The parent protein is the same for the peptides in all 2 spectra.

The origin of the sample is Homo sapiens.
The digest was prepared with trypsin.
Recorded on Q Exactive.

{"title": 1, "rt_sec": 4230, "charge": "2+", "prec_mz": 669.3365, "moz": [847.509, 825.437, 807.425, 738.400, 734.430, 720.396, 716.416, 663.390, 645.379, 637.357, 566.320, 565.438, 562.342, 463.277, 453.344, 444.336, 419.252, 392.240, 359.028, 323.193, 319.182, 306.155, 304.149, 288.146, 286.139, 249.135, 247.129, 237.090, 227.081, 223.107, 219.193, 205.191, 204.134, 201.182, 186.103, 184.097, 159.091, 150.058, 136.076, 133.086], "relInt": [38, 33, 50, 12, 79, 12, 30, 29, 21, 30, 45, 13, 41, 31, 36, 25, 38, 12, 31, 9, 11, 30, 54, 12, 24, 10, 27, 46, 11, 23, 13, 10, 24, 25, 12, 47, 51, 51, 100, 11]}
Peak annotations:
y1 150.058
y2 237.090
b1 419.252
b2 566.320
b3 637.357
b4 738.400
b5 825.437
b4-H2O 720.396
b5-H2O 807.425
imm(Y) 136.076
Top hit: (itraq8)-NFATSLYSM (confidence 0.99)

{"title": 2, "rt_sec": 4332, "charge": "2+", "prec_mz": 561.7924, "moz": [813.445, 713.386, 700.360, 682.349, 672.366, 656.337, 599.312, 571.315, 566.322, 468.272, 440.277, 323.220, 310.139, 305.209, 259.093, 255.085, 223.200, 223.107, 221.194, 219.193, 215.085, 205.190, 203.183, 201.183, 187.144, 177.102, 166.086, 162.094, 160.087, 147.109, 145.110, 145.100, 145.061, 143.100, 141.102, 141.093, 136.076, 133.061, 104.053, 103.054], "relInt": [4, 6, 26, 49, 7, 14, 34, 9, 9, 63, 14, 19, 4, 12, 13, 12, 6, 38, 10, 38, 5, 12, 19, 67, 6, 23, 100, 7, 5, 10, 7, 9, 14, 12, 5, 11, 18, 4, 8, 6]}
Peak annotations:
y1 166.086
y2 223.107
y3 310.139
b1 468.272
b2 599.312
b3 700.360
b4 813.445
b3-H2O 682.349
a1 440.277
a2 571.315
a3 672.366
internal SG 145.061
imm(M) 104.053
imm(Y) 136.076
tag ion 305.209
Top hit: (itraq8)-YMTISGF (confidence 0.99)

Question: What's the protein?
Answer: Annexin A5 (ANXA5, P08758).

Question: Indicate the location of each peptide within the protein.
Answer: YMTISGF (213-219), NFATSLYSM (291-299).

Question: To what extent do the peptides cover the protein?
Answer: In residues: 16 of 320, or 5%.